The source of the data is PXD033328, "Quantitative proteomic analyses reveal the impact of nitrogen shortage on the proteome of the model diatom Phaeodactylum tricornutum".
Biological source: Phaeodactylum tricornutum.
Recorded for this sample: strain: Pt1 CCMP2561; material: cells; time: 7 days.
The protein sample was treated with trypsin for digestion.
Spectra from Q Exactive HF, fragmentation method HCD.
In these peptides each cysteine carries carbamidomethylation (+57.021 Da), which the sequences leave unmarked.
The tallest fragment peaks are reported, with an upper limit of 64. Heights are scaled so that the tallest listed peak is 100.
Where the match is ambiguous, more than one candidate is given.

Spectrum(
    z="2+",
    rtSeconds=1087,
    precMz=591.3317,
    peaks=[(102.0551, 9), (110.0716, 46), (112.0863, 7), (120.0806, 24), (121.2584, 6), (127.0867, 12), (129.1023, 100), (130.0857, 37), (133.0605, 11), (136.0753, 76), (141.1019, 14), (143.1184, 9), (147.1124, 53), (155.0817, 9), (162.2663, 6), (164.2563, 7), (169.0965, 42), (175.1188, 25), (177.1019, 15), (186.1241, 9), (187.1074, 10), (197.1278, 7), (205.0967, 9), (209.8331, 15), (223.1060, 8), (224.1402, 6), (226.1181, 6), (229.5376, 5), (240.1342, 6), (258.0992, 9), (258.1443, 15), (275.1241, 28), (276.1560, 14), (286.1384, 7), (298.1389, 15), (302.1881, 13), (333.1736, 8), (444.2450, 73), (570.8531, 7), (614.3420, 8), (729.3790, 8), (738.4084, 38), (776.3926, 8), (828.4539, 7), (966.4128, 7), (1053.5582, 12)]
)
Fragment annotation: y1 (147.1124); y2 (276.1560); y4 (444.2450); y7 (729.3790); y8 (828.4539); y11 (1053.5582); b2 (186.1241); b8 (738.4084); y1-H2O (129.1023); y1-NH3 (130.0857); y2-H2O (258.1443); b2-NH3 (169.0965); internal GPA (226.1181); internal AVD (286.1384); internal PAE (298.1389); imm E (102.0551)
Match: KGPAVDGLPAEK
Reliability: almost certain
Monoisotopic mass: 1180.6452 Da | Error: +3.1 ppm | Cleavages seen: 7 of 11 | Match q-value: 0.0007 | Taxon: Phaeodactylum tricornutum | Neutral mass: 1180.649 Da | Stretches of unproven order: P3-A4, D6-L8, P9-A10